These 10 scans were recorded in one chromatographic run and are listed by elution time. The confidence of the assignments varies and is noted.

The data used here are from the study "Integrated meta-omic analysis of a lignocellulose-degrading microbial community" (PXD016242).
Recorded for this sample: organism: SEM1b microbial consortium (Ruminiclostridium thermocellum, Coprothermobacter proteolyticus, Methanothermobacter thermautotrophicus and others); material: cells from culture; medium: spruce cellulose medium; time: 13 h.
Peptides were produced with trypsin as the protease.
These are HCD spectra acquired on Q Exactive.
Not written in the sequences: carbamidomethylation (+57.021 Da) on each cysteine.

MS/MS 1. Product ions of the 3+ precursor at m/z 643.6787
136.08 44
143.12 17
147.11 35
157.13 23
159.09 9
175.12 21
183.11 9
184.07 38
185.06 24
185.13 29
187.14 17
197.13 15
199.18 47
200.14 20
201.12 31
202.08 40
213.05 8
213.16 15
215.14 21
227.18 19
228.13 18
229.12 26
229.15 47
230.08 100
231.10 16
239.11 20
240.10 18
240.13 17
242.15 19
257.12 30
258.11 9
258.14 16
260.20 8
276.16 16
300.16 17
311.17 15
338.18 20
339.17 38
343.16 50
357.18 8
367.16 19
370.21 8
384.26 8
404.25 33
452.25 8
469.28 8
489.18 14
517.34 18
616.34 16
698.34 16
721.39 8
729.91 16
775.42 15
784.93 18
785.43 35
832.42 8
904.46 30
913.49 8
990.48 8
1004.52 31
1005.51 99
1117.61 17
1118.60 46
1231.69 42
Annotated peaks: 339.17 [b4-NH3] | 147.11 [y1] | 404.25 [y3] | 185.13 [b2] | 157.13 [a2] | 338.18 [b4-H2O] | 517.34 [y4] | 276.16 [y2] | 729.91 [y13^2] | 258.14 [y2-H2O] | 721.39 [y13-NH3^2]
Top candidate: ALNGDAETVLEGLELKEK
Confidence in the match: favoured

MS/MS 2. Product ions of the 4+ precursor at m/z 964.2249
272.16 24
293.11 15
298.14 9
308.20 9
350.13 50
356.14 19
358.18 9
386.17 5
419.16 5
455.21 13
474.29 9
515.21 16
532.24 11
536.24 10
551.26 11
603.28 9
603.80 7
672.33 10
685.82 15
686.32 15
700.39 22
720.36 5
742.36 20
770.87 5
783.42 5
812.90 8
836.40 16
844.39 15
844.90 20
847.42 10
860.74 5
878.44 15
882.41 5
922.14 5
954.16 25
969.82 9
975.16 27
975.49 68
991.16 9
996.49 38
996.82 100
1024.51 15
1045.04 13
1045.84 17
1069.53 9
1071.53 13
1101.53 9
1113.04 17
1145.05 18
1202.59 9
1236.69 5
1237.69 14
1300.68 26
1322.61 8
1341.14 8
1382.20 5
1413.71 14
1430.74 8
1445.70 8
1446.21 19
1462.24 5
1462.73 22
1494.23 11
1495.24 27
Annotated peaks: 350.13 [b3] | 700.39 [y6] | 1446.21 [b27-NH3^2 13C] | 536.24 [b5] | 847.42 [y7] | 474.29 [y4] | 1445.70 [b27-NH3^2] | 720.36 [b7] | 783.42 [y7-CH4SO]
Top candidate: GYEVSLAFPPLN[Deamidated]YGGHPYHHLGMPGTIVM[Oxidation]PEEVVK with an M+1 precursor
Confidence in the match: uncertain
Other contenders: GYEVSLAFPPLNYGGHPYHHLGMPGTIVM[Oxidation]PEEVVK with an M+2 precursor [outside chance]
The 1 Da shift has two readings: isotope or deamidation.

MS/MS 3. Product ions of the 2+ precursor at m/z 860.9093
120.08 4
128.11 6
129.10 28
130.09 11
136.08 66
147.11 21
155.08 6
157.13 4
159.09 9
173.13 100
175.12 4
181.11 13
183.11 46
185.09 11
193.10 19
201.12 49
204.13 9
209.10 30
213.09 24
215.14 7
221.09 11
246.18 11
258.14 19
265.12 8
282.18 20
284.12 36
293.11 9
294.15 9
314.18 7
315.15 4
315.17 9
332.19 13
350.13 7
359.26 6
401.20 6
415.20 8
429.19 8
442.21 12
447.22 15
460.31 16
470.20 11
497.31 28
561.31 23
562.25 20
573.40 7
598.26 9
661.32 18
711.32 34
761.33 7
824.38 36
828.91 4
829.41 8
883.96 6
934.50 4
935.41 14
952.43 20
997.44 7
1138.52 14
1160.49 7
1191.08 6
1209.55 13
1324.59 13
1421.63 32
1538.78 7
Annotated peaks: 173.13 [a2] | 136.08 [immonium Y] | 201.12 [b2] | 183.11 [b2-H2O] | 824.38 [y7] | 284.12 [int(PN[Deamidated]A)] | 711.32 [y12^2] | 1421.63 [y12] | 129.10 [y1-H2O] | 213.09 [int(PN[Deamidated])] | 147.11 [y1] | 562.25 [y5] | 952.43 [y8] | 282.18 [b3-H2O] | 661.32 [y6] | 447.22 [y4] | 1138.52 [y9] | 935.41 [y8-NH3] | 332.19 [y3] | 1209.55 [y10] | 1324.59 [y11] | 470.20 [int(PN[Deamidated]AW)] | 130.09 [y1-NH3] | 185.09 [int(PN[Deamidated]-CO)] | 598.26 [int(PN[Deamidated]AWQ)] | 315.17 [y3-NH3] | 204.13 [y2] | 159.09 [immonium W] | 314.18 [y3-H2O] | 761.33 [int(PN[Deamidated]AWQY)] | 315.15 [int(WQ)]
Top candidate: VTVPN[Deamidated]AWQYVDDQGK
Confidence in the match: secure
Modifications: deamidation on N5 | Precursor mass error: -3.7 ppm | Protein: NADPH-dependent FMN reductase (Cthe_1473, A3DFH3) | Location: 147-161 | Protein's organism: Acetivibrio thermocellus

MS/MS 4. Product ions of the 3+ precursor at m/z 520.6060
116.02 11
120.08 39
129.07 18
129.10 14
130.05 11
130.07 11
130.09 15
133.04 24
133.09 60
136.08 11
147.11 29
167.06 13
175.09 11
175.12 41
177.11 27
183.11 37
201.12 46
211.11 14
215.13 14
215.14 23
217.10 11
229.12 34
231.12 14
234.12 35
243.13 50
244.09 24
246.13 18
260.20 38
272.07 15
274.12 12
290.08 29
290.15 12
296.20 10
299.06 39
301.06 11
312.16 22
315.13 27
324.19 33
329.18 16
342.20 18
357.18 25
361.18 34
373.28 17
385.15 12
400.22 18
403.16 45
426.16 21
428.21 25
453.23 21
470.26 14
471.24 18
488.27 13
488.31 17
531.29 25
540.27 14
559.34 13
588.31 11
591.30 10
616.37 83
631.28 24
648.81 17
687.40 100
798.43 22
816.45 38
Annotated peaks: 687.40 [y7] | 616.37 [y6] | 243.13 [b2] | 403.16 [int(ECL)] | 260.20 [y2] | 816.45 [y8] | 324.19 [b3-H2O] | 147.11 [y1] | 315.13 [int(AGAD)] | 357.18 [int(GADI)] | 133.04 [immonium C(cam)] | 244.09 [int(GAD)] | 631.28 [b5] | 215.14 [a2] | 798.43 [y8-H2O] | 453.23 [b4-H2O] | 342.20 [b3] | 471.24 [b4] | 488.31 [y4] | 373.28 [y3] | 130.09 [y1-NH3] | 129.10 [y1-H2O] | 559.34 [y5] | 385.15 [int(ECL-H2O)]
Top candidate: E[Methyl]VVECLEAGADIIK
Confidence in the match: favoured
Other contenders: EVVE[Methyl]CLEAGADIIK [outside chance]
The peaks do not settle the modification site.

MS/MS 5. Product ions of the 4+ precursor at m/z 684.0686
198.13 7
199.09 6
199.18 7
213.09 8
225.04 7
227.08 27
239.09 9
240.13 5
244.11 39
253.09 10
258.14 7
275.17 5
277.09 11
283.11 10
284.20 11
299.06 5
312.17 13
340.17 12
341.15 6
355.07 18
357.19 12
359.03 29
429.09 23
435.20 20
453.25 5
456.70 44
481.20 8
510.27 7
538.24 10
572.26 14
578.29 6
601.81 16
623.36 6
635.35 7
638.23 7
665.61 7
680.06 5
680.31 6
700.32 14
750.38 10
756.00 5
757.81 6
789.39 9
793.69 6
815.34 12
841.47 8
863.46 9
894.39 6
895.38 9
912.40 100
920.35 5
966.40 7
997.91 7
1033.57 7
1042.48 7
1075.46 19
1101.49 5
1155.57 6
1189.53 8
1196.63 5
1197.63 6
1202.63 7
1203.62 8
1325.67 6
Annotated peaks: 912.40 [y7] | 456.70 [y7^2] | 244.11 [b2] | 435.20 [y3] | 1075.46 [y8] | 572.26 [y4] | 700.32 [y5] | 815.34 [y6] | 357.19 [b3] | 284.20 [int(GII)] | 253.09 [int(HD)] | 538.24 [y8^2] | 895.38 [y7-NH3] | 213.09 [int(PD)] | 481.20 [int(HDLD)] | 638.23 [int(PDQHC)] | 258.14 [y2-NH3] | 341.15 [int(PDQ)] | 894.39 [y7-H2O] | 275.17 [y2]
Top candidate: WGIIGLIHDLDYEMYPDQHCQK with an M+2 precursor
Confidence in the match: probable
Modifications: only the fixed ones | Protein: Metal dependent phosphohydrolase (TEPIRE1_0773, F4LWJ8) | Location: 50-71 | Protein's organism: Tepidanaerobacter acetatoxydans

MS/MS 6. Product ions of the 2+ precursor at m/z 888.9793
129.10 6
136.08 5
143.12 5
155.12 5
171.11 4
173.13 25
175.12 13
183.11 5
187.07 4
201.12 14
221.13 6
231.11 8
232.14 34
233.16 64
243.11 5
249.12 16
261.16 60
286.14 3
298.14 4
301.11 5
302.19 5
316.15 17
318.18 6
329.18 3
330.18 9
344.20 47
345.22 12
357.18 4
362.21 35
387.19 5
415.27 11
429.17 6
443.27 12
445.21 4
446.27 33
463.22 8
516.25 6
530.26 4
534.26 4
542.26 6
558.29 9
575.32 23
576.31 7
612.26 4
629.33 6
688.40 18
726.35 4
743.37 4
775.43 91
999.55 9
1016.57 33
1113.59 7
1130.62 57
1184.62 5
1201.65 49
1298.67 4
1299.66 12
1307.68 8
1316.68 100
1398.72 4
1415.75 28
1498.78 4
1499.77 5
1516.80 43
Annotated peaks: -
Top candidate: no peptide assigned

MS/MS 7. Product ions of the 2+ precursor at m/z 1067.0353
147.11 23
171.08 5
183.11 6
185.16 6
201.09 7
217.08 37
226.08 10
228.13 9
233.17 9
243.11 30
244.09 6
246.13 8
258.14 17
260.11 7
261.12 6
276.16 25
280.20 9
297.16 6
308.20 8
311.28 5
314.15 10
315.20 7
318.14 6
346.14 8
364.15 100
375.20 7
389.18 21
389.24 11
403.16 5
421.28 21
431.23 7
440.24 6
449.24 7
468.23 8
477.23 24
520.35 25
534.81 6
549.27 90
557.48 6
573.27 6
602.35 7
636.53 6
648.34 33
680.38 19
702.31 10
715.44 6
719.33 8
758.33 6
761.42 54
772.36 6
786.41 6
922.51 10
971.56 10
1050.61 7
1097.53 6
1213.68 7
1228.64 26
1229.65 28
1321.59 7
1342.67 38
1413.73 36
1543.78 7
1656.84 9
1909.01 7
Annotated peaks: 364.15 [b3] | 549.27 [y4] | 761.42 [y6] | 1342.67 [y11] | 217.08 [b2] | 1413.73 [y12] | 648.34 [y5] | 243.11 [int(NQ)] | 1229.65 [y10 13C] | 1228.64 [y10] | 520.35 [int(PPILV)] | 276.16 [y2] | 477.23 [b4] | 147.11 [y1] | 421.28 [int(PPIL)] | 680.38 [int(PPILVC)] | 258.14 [y2-H2O] | 389.24 [y3] | 702.31 [b6-NH3] | 314.15 [int(NQA)] | 971.56 [y8] | 228.13 [int(IN)] | 719.33 [b6] | 468.23 [int(CPPI)] | 308.20 [int(PPI)] | 346.14 [b3-H2O] | 449.24 [a4] | 375.20 [int(FIN)] | 1050.61 [y9-H2O] | 260.11 [int(VC)] | 772.36 [b7-H2O] | 573.27 [b5-H2O] | 534.81 [y9^2] | 403.16 [int(CIE)]
Top candidate: TDFINQANCPPILVCIEK with an M+1 precursor
Confidence in the match: secure
Modifications: only the fixed ones | Protein: rRNA methylase (Cthe_0696, A3DDA2) | Location: 169-186 | Protein's organism: Acetivibrio thermocellus

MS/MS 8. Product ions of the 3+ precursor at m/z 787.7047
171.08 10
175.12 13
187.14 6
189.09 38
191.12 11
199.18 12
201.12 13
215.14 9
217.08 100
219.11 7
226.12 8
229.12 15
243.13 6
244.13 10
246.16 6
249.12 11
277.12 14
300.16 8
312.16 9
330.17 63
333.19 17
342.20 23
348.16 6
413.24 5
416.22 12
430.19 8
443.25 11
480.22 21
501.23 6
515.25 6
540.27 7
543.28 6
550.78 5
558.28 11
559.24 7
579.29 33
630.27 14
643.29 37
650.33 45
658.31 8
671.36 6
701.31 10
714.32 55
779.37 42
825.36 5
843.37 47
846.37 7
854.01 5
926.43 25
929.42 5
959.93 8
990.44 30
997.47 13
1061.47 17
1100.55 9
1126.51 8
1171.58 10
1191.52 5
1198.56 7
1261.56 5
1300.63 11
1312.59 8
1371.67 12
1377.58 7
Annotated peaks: 217.08 [b2] | 330.17 [b3] | 714.32 [y6] | 843.37 [y7] | 650.33 [y6-CH4SO] | 779.37 [y7-CH4SO] | 189.09 [a2] | 643.29 [y5] | 579.29 [y5-CH4SO] | 990.44 [y8] | 926.43 [y8-CH4SO] | 342.20 [int(LLN[Deamidated])] | 480.22 [y4] | 333.19 [y3] | 1061.47 [y9] | 229.12 [int(LN[Deamidated])] | 277.12 [int(FE)] | 175.12 [y1] | 201.12 [int(LN[Deamidated]-CO)] | 997.47 [y9-CH4SO] | 416.22 [y4-CH4SO] | 1371.67 [b13] | 1300.63 [b12] | 558.28 [b5] | 191.12 [int(AF-CO)] | 249.12 [int(FE-CO)] | 443.25 [b4] | 1171.58 [b11] | 244.13 [int(DK)] | 312.16 [b3-H2O] | 1100.55 [b10] | 215.14 [int(EL-CO)] | 300.16 [int(N[Deamidated]LA)] | 1312.59 [y12-CH4SO] | 430.19 [int(ADKD)] | 1126.51 [y10-CH4SO] | 959.93 [y17^2] | 219.11 [int(AF)] | 540.27 [b5-H2O] | 243.13 [int(EL)] | 671.36 [b6] | 246.16 [y2] | 348.16 [int(EAF)] | 550.78 [b10^2] | 1261.56 [y11] | 825.36 [y7-H2O] | 413.24 [int(LN[Deamidated]LA)]
Top candidate: SELLN[Deamidated]LADKDAEAFEAYM[Oxidation]SAR
Confidence in the match: secure
Modifications: deamidation on N5 and oxidation on M18 | Precursor mass error: +3.4 ppm | Protein: Methenyltetrahydrofolate cyclohydrolase (COPRO5265_0481, B5Y7U3) | Location: 66-86 | Protein's organism: Coprothermobacter proteolyticus

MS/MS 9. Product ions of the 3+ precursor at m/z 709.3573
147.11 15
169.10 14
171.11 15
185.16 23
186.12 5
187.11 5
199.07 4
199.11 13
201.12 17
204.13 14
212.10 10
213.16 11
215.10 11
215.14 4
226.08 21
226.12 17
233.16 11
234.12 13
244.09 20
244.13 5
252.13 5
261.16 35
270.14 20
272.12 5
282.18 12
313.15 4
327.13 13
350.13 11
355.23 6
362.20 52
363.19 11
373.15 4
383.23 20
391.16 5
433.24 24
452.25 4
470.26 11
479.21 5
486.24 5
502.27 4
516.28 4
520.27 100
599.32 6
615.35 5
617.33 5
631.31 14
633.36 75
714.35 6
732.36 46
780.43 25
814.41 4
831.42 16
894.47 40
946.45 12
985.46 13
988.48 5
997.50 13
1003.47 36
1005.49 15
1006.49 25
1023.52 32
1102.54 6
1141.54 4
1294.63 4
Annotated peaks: 520.27 [y6] | 633.36 [y7] | 362.20 [y4] | 732.36 [b7] | 894.47 [y9] | 1003.47 [b10] | 261.16 [y3] | 1023.52 [y10] | 1006.49 [y10-NH3] | 780.43 [y8] | 433.24 [y5] | 226.08 [int(EN-H2O)] | 244.09 [int(EN)] | 383.23 [b4] | 270.14 [b3] | 201.12 [int(LS)] | 831.42 [b8] | 171.11 [a2] | 1005.49 [y10-H2O] | 147.11 [y1] | 204.13 [y2] | 169.10 [int(PA)] | 631.31 [int(PALSFD)] | 199.11 [b2] | 985.46 [b10-H2O] | 946.45 [b9] | 282.18 [int(PAL)] | 215.10 [int(DV)] | 470.26 [b5] | 350.13 [int(SFD)] | 714.35 [b7-H2O] | 1102.54 [b11] | 355.23 [a4] | 599.32 [b6-H2O] | 617.33 [b6] | 244.13 [y3-NH3] | 615.35 [y7-H2O] | 391.16 [int(ENF)] | 187.11 [y2-NH3] | 186.12 [y2-H2O] | 272.12 [int(VDG)] | 252.13 [b3-H2O] | 516.28 [int(PALSF)] | 452.25 [b5-H2O] | 1294.63 [y13] | 502.27 [y6-H2O] | 373.15 [int(ENF-H2O)]
Top candidate: TPALSFDVDGVENFLSATGGK with an M+1 precursor
Confidence in the match: secure
Modifications: none | Protein: Zn-dependent hydrolase of the beta-lactamase fold-like protein (Cthe_1933, A3DGS2) | Location: 165-185 | Protein's organism: Acetivibrio thermocellus

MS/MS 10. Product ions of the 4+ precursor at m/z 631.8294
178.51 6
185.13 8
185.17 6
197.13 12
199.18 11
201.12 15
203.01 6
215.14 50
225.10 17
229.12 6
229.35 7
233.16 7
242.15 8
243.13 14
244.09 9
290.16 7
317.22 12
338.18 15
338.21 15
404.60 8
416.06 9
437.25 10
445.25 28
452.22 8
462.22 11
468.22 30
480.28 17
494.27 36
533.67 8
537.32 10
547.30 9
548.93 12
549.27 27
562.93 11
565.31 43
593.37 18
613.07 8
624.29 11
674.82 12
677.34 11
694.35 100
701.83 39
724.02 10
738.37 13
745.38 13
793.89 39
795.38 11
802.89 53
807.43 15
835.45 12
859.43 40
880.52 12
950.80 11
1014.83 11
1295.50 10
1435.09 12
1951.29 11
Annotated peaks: 694.35 [b7] | 802.89 [y14^2] | 215.14 [int(EI-CO)] | 565.31 [b6] | 859.43 [y15^2] | 793.89 [y14-H2O^2] | 701.83 [b13^2] | 494.27 [b5] | 593.37 [y5] | 225.10 [b2] | 480.28 [y4] | 201.12 [int(SL)] | 807.43 [b8] | 338.18 [b3] | 243.13 [int(EI)] | 738.37 [y13^2] | 317.22 [y3] | 880.52 [y8] | 437.25 [b4] | 537.32 [a6] | 547.30 [b6-H2O]
Top candidate: HSLVGAEILESLDIESSIIYAVK, carrying a potassium ion in place of a proton (+37.956 Da) at an undetermined site
Confidence in the match: probable
Protein: Metal dependent phosphohydrolase (Cthe_0145, A3DBQ7) | Location: 65-87 | Protein's organism: Acetivibrio thermocellus